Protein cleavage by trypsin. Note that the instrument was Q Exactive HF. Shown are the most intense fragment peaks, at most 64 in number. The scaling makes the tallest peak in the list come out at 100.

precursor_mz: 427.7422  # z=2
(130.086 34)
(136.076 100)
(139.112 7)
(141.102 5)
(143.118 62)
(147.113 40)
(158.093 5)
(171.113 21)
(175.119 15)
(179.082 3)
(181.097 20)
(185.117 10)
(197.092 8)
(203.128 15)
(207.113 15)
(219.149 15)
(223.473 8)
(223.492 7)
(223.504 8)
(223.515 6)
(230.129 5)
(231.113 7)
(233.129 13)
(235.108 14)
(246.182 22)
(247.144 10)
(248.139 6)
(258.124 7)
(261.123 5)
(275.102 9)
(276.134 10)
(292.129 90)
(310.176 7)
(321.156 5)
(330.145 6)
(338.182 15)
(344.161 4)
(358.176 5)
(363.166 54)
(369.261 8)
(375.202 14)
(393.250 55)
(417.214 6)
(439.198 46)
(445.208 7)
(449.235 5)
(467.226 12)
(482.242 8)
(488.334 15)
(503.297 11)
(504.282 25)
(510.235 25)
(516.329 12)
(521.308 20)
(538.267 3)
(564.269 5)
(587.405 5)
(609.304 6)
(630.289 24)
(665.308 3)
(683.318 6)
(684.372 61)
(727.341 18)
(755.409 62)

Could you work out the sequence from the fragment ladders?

The precursor, m/z 427.7422 with charge state 2+, has neutral mass 853.470 Da.

We read the y series from the C-terminus, starting from water plus a proton (19.018):
y1 147.113: +128.095 = K
y2 246.182: +99.069 = V
y3 393.250: +147.068 = F
y4 521.308: +128.058 = Q
y5 684.372: +163.064 = Y
y6 755.409: +71.037 = A
Subtracting the last y ion from MH+: 99.07 = V

b ladder (N-terminus first), start = proton (1.007):
b2 171.113: +170.106 = a gap (could be A + V, or G + L/I, in either order)
b? 609.304: +438.191 = a stretch of undetermined residues
Interval from the last b ion to the full peptide (MH+ less H2O): 227.16 = a gap (could be K + V, in either order)

This spectrum was matched to VAYQFVK, which has a computed mass of 853.470 Da.

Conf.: confident, 99%
Ion assignments: y1 at 147.113; y2 at 246.182; y3 at 393.250; y4 at 521.308; y5 at 684.372; y6 at 755.409; b2 at 171.113; b5 at 609.304; y1-NH3 at 130.086; y4-H2O at 503.297; y4-NH3 at 504.282; b4-NH3 at 445.208; a2 at 143.118; AY-CO internal at 207.113; FV-CO internal at 219.149; AY internal at 235.108; FV internal at 247.144; QF-CO internal at 248.139; QF internal at 276.134; YQ internal at 292.129; AYQ internal at 363.166; QFV internal at 375.202; YQF internal at 439.198; AYQF internal at 510.235; YQFV internal at 538.267; immonium Y at 136.076